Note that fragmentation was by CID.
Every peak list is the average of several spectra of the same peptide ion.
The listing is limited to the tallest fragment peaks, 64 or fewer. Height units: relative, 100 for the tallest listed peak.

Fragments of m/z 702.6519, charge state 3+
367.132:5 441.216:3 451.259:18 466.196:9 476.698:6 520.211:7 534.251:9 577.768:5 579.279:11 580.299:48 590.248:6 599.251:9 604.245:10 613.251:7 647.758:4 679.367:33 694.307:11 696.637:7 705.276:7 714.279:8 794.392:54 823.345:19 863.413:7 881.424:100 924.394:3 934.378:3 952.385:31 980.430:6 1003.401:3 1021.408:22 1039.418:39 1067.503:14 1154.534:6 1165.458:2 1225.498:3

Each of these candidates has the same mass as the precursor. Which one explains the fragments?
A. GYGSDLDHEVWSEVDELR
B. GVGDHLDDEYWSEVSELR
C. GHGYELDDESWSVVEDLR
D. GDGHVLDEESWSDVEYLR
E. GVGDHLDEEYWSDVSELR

Candidate D. The number of matched b and y ions is 0 for A, 3 for B, 0 for C, 22 for D and 8 for E.

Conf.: firm
Ions assigned: 881.42 [y7], 794.39 [y6], 580.30 [y4], 1039.42 [b10], 679.37 [y5], 952.39 [b9], 1021.41 [b10-18], 823.35 [b8], 451.26 [y3], 1067.50 [y8], 694.31 [b7], 579.28 [b6], 604.25 [b11-18^2], 534.25 [y8^2], 466.20 [b5], 714.28 [b13^2], 520.21 [b10^2], 613.25 [b11^2], 705.28 [b13-18^2], 696.64 [precursor-18^3], 863.41 [y7-18], 476.70 [b9^2], 1154.53 [y9], 577.77 [y9^2], 367.13 [b4], 647.76 [b12-18^2], 934.38 [b9-18], 1225.50 [b11], 924.39 [a9], 441.22 [y7^2]